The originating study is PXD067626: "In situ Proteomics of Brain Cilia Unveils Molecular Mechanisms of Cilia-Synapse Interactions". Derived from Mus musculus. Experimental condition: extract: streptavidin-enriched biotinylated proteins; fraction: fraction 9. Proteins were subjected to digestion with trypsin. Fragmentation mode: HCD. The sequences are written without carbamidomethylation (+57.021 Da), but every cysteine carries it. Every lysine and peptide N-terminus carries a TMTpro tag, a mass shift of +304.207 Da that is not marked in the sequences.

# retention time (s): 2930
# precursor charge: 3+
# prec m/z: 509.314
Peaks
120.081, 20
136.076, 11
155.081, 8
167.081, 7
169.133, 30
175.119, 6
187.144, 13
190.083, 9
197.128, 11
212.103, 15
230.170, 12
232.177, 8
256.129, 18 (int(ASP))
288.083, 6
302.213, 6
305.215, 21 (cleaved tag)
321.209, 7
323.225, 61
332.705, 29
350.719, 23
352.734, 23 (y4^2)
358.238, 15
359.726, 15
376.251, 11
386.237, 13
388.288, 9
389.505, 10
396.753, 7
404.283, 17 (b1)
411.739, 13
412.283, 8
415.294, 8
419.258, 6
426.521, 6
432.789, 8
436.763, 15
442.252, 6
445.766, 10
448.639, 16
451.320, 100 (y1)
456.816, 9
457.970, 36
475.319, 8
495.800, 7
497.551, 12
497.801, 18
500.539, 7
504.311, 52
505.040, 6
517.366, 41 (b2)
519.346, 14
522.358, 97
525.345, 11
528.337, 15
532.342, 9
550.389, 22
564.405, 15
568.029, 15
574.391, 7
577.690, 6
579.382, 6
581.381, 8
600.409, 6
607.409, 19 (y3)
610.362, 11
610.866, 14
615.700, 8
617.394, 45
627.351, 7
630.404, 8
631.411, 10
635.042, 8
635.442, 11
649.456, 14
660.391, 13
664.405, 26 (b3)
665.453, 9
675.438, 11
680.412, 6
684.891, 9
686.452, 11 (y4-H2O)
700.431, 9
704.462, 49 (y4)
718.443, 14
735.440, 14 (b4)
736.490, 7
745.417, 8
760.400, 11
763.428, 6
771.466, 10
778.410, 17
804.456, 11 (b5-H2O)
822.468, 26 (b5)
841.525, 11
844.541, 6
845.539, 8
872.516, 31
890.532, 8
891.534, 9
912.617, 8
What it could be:
1. VLM(ox)ASPVGK	0.95
2. VLM(ox)ASPGVK	0.05
The order of two neighbouring residues is in doubt.
Bonds covered: 7 of 8
Source protein: Importin-4 (Ipo4, Q8VI75)
Species: Mus musculus
Order not shown by the fragments: V7-G8